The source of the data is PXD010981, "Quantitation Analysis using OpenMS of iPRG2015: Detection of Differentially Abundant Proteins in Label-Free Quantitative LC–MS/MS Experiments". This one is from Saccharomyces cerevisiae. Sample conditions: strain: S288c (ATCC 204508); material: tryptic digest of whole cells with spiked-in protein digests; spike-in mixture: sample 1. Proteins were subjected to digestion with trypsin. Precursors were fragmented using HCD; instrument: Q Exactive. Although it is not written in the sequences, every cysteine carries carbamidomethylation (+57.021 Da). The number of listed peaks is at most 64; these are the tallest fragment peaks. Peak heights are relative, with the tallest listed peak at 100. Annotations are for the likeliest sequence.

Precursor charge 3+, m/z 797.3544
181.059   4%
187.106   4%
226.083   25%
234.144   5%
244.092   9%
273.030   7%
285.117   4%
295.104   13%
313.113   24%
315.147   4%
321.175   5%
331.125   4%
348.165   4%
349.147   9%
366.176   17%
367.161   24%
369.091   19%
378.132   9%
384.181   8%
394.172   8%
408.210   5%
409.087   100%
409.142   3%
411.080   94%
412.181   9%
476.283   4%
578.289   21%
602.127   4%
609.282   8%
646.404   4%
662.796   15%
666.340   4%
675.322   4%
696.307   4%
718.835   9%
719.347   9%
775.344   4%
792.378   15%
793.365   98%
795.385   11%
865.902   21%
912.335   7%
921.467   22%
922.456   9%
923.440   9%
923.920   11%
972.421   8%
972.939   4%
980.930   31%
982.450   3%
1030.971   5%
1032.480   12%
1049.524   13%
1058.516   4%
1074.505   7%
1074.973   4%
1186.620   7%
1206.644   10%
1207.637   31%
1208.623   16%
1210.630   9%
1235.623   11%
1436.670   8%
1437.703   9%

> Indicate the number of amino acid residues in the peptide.
21 residues.

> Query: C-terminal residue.
K = lysine.

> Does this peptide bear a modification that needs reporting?
No modification to report.

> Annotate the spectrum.
234.144	y2
321.175	y3
408.210	y4
609.282	y6
696.307	y7
793.365	y8
921.467	y9
1049.524	y10
1235.623	y11
675.322	y12^2
1436.670	y13
718.835	y13^2
792.378	y14^2
865.902	y15^2
923.440	y16^2
980.930	y17^2
244.092	b2
331.125	b3
775.344	y8-18
1032.480	y10-17
972.421	y17-17^2
226.083	b2-18
313.113	b3-18
412.181	b4-18
187.106	int SV
315.147	int WQ
349.147	int FSN

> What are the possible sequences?
ENSVDDFFSNWQKPSSNSSSK (0.99)

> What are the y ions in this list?
y2, y3, y4, y6, y7, y8, y9, y10, y11, y12, y13, y14, y15, y16 and y17.

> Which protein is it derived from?
ADP-ribosylation factor GTPase-activating protein GLO3 (GLO3, P38682), residues 168 to 188.